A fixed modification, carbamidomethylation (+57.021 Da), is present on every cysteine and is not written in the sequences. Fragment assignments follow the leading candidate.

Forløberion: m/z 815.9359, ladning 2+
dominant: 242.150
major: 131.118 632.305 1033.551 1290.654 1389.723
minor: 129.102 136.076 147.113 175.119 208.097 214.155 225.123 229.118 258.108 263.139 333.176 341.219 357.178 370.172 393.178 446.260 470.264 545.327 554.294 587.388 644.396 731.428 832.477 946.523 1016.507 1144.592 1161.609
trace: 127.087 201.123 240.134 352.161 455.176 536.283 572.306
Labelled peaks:
147.113 y1 +K
333.176 y3 +GE
446.260 y4 +L
545.327 y5 +V
644.396 y6 +V
731.428 y7 +S
832.477 y8 +T
946.523 y9 +N
1033.551 y10 +S
1161.609 y11 +Q
1290.654 y12 +E
1389.723 y13 +V
242.150 b2 +LQ
341.219 b3 +V
470.264 b4 +E
129.102 y1-H2O
1144.592 y11-NH3
572.306 y11-H2O++
225.123 b2-NH3
214.155 a2
201.123 int. VE-CO
229.118 int. VE
258.108 int. EQ
357.178 int. QVE
Best candidate: LQVEQSNTSVVLGEK
Confidence in the match: high, 99%
PTMs: none
Chemical formula: C69H119N19O26
Backbone bonds with an ion: 12 of 14
Species: Myxococcus xanthus
Observed mass: 1629.857 Da
Order taken from the database: L1-Q2, G13-E14

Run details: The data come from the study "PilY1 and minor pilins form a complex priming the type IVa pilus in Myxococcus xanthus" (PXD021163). Taxon: Myxococcus xanthus DK 1622. Cleavage enzyme: trypsin. Instrument used: Q Exactive.